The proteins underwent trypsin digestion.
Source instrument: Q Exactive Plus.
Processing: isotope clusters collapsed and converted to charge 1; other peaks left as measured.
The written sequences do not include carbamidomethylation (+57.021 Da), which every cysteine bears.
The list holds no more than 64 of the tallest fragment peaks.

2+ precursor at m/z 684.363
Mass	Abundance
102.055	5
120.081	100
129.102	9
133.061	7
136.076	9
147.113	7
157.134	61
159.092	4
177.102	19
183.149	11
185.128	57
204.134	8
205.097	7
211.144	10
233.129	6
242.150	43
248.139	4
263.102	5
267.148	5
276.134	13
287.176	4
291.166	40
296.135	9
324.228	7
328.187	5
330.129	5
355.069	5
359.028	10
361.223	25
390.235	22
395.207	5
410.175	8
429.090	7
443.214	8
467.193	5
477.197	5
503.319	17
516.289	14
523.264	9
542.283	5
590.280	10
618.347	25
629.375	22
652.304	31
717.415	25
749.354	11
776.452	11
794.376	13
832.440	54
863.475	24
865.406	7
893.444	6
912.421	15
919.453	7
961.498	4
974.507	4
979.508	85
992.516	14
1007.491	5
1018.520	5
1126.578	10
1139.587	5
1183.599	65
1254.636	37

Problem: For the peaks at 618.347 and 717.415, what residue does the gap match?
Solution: Subtraction gives 99.068, which matches the residue mass of valine (V) (99.068).

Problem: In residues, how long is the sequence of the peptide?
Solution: Number of residues: 13.

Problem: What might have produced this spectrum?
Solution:
  IAGFFDVDLVSGK, 99%

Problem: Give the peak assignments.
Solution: 120.081 imm(F) | 129.102 y1-H2O+ | 147.113 y1+ | 157.134 a2+ | 177.102 int. GF-CO | 185.128 b2+ | 204.134 y2+ | 205.097 int. GF | 242.150 b3+ | 263.102 int. FD | 276.134 int. AGF | 291.166 y3+ | 328.187 int. VDL | 330.129 int. DVD | 390.235 y4+ | 443.214 int. DVDL | 467.193 int. GFFD | 477.197 int. FDVD | 503.319 y5+ | 618.347 y6+ | 717.415 y7+ | 832.440 y8+ | 865.406 b8+ | 961.498 y9-H2O+ | 979.508 y9+ | 1126.578 y10+ | 1183.599 y11+ | 1254.636 y12+

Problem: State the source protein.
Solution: Putative auto-transporter adhesin, head GIN domain (SAMN05444388_115106, A0A1M5V383), residues 46 to 58.

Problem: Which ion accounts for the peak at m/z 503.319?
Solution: Ion y5+ is the peak at m/z 503.319: the last 5 residues (LVSGK), charge 1+.

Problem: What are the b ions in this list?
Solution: b2, b3 and b8.